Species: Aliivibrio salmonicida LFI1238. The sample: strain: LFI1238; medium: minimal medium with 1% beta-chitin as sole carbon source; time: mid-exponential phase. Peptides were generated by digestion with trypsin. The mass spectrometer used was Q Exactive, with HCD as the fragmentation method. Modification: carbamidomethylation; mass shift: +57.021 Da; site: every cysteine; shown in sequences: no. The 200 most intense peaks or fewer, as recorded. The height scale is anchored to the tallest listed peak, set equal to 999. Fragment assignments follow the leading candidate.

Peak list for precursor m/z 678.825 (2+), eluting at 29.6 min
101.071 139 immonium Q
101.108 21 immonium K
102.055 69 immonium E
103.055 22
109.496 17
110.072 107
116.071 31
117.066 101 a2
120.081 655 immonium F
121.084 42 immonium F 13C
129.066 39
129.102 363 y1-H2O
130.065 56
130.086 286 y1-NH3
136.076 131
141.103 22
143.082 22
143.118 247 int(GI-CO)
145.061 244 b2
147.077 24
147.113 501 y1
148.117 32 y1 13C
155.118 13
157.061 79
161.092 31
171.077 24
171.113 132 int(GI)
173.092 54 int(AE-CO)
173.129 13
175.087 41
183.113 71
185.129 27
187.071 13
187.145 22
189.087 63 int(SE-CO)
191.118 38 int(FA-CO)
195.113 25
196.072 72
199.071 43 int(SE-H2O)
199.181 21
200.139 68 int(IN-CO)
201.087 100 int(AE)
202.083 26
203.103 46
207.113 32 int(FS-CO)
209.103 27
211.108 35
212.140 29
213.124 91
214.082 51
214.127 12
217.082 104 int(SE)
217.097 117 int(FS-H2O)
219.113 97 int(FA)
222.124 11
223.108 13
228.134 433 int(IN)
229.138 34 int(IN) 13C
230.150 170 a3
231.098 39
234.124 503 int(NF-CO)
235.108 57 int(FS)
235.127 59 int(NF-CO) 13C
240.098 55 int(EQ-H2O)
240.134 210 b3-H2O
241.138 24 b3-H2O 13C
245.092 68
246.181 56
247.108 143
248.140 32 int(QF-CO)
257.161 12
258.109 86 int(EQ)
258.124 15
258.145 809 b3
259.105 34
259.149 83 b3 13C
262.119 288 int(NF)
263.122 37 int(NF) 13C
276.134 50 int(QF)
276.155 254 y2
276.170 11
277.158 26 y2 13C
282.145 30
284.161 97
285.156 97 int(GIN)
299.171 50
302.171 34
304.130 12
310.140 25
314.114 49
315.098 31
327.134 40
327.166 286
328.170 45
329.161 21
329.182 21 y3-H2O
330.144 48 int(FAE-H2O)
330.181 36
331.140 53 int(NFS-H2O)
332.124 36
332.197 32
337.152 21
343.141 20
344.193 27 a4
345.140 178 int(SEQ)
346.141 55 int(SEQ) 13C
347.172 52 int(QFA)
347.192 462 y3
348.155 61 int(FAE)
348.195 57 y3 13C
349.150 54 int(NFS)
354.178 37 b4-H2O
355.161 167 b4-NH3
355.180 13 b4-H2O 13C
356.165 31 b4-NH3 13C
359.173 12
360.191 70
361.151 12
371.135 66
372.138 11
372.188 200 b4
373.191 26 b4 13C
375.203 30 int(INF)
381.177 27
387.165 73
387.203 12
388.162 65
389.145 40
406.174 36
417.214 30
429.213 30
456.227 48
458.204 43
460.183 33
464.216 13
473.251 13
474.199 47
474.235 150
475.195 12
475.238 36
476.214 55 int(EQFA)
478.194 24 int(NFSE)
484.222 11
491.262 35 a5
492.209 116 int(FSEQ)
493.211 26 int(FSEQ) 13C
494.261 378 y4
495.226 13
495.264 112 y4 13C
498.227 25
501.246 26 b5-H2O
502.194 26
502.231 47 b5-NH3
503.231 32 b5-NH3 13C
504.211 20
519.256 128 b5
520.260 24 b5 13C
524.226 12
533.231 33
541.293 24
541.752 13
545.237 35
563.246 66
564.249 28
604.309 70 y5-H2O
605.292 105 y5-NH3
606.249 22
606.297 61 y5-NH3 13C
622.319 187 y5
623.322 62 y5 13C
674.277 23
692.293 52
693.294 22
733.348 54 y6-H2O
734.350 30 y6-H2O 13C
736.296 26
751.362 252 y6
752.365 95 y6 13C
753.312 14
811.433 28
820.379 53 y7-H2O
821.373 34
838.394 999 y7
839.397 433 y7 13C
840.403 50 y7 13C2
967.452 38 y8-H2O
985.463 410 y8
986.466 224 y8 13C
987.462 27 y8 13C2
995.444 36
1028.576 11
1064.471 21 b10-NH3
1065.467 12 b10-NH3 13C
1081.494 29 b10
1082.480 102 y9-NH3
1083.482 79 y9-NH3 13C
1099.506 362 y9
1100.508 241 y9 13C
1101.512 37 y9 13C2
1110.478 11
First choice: SGINFSEQFAEK
Confidence: confident, 99%
Mods: none
Calculated monoisotopic mass: 1355.6357 Da
Explained intensity: 77%
Cleavages seen: 10 of 11
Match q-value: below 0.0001
Protein match: 3-oxoacyl-[acyl-carrier-protein] synthase 1 (fabB, B6EIW2)
Protein positions: 31-42
Organism: Aliivibrio salmonicida
Precursor neutral mass: 1355.635 Da
Residues the ladder does not order: S1-G2